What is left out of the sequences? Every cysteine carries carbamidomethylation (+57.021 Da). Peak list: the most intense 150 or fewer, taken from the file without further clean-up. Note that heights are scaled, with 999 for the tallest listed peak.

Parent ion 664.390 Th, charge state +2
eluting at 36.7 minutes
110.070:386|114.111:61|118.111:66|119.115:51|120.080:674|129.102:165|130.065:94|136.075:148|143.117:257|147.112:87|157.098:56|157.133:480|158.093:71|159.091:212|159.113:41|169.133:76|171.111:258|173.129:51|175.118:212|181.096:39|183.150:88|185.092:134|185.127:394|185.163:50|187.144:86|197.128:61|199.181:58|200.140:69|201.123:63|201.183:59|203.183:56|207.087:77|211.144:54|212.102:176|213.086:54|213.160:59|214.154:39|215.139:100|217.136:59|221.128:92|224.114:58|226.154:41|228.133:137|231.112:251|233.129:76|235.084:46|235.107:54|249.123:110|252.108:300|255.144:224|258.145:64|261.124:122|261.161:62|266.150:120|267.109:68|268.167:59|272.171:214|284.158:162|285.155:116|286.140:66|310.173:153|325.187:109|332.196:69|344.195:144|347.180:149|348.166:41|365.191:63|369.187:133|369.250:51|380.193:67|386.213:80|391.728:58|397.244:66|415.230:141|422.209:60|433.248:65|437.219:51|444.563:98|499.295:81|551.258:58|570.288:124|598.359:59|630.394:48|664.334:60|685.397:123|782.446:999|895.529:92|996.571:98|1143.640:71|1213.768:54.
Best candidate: AIFTLPSVINPR [firm, 99%]
Elemental formula: C62H102N16O16
Neutral mass: 1326.765 Da
Order not fixed by the main ion series: A1-I2
Labelled peaks: 175.118 -> y1 | 272.171 -> y2 | 386.213 -> y3 | 499.295 -> y4 | 598.359 -> y5 | 685.397 -> y6 | 782.446 -> y7 | 391.728 -> y7++ | 895.529 -> y8 | 996.571 -> y9 | 1143.640 -> y10 | 185.127 -> b2 | 332.196 -> b3 | 433.248 -> b4 | 158.093 -> y1-NH3 | 255.144 -> y2-NH3 | 369.187 -> y3-NH3 | 415.230 -> b4-H2O | 157.133 -> a2 | 266.150 -> internal PSV-H2O | 284.158 -> internal PSV | 325.187 -> internal INP | 397.244 -> internal LPSV | 120.080 -> immonium F

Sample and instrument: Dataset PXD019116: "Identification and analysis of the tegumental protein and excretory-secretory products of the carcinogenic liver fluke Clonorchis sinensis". Organisms in this study: Rattus norvegicus and Clonorchis sinensis. The sample: time: adult stage. Peptides were generated by digestion with trypsin. Mass spectrometer used: LTQ Orbitrap Elite.